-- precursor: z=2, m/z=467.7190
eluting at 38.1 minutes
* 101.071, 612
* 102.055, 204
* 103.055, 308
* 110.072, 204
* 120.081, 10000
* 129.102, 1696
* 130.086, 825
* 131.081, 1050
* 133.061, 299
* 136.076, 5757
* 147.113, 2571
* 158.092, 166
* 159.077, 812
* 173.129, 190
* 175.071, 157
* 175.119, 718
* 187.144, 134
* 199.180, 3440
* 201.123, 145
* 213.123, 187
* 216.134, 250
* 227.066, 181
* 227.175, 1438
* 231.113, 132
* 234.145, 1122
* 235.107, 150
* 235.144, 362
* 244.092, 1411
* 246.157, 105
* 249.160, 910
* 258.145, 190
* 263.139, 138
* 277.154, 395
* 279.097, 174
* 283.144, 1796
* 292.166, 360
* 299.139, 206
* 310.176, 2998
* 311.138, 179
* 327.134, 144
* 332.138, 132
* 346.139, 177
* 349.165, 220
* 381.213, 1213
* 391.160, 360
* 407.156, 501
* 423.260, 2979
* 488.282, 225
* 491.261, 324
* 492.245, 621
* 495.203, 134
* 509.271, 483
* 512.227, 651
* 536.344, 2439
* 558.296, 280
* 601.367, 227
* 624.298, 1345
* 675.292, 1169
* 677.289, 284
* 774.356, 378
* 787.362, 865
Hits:
1. FYDQFSK (99%)
Modifications: none
Elemental formula: C45H59N9O13
Monoisotopic mass: 933.4232 Da
Precursor error: +0.2 ppm
Matched intensity: 56%
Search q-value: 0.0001
Source protein: Heat shock protein 83 (Hsp83, P02828)
Position in protein: 422-428
Neutral mass: 933.423 Da
Order not fixed by the main ion series: none
Peak labels:
101.07: imm Q
120.08: imm F
129.10: y(1)-H2O
130.09: y(1)-NH3
136.08: imm Y
147.11: y(1)
216.13: y(2)-H2O
234.15: y(2)
235.11: int. FS
244.09: int. DQ
279.10: int. YD
283.14: a(2)
311.14: b(2)
381.21: y(3)
391.16: int. DQF
407.16: int. YDQ
491.26: y(4)-H2O
492.25: y(4)-NH3
509.27: y(4)
624.30: y(5)
787.36: y(6)

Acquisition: The biological source of the sample is Drosophila melanogaster. The protein sample was treated with trypsin for digestion. Spectra from Q Exactive, fragmentation method HCD.